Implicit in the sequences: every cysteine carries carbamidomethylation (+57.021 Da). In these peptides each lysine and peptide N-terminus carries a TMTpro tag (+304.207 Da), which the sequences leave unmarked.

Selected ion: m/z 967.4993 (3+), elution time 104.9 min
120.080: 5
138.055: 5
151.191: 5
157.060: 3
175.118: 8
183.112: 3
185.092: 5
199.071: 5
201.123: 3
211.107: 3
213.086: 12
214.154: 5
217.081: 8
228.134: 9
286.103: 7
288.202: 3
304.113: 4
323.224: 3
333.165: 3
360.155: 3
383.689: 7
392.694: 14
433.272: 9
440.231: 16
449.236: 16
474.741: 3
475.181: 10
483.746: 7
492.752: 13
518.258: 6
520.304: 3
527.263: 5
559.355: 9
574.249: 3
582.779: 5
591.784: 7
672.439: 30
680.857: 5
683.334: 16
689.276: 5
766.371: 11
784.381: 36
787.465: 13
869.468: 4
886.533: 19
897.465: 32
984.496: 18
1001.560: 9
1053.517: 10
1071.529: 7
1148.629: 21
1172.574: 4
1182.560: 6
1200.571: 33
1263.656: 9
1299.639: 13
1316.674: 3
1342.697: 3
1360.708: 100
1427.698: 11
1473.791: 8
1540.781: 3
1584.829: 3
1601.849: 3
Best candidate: QSM(diox)TLSSEVQIPDFDVDLGTILR, 0.90
PTMs: dioxidation on M3
Cleavages seen: 20 of 22
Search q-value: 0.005
Protein: Apolipoprotein B-100 (APOB, P04114)
Position in protein: 1056-1078
Protein's organism: Homo sapiens
Peak annotations:
120.080: 5 immonium F
138.055: 5 ?
151.191: 5 ?
157.060: 3 ?
175.118: 8 y1
183.112: 3 internal LS-H2O
185.092: 5 internal PD-CO
199.071: 5 internal SE-H2O
201.123: 3 internal LS
211.107: 3 ?
213.086: 12 internal PD
214.154: 5 ?
217.081: 8 internal SE
228.134: 9 internal VQ
286.103: 7 internal SSE-H2O
288.202: 3 y2
304.113: 4 internal SSE
323.224: 3 ?
333.165: 3 ?
360.155: 3 internal PDF
383.689: 7 ?
392.694: 14 ?
433.272: 9 b1
440.231: 16 ?
449.236: 16 ?
474.741: 3 ?
475.181: 10 internal PDFD
483.746: 7 ?
492.752: 13 ?
518.258: 6 ?
520.304: 3 b2
527.263: 5 ?
559.355: 9 y5
574.249: 3 internal PDFDV
582.779: 5 ?
591.784: 7 ?
672.439: 30 y6
680.857: 5 y12++
683.334: 16 b3
689.276: 5 internal PDFDVD
766.371: 11 b4-H2O
784.381: 36 b4
787.465: 13 y7
869.468: 4 a5
886.533: 19 y8
897.465: 32 b5
984.496: 18 b6
1001.560: 9 y9
1053.517: 10 b7-H2O
1071.529: 7 b7
1148.629: 21 y10
1172.574: 4 a8
1182.560: 6 b8-H2O
1200.571: 33 b8
1263.656: 9 y11
1299.639: 13 b9
1316.674: 3 ?
1342.697: 3 y12-H2O
1360.708: 100 y12
1427.698: 11 b10
1473.791: 8 y13
1540.781: 3 b11
1584.829: 3 y14-NH3
1601.849: 3 y14

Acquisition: Taxon: Homo sapiens. The digesting enzyme was trypsin. Run on Orbitrap Exploris 480, fragmented with HCD.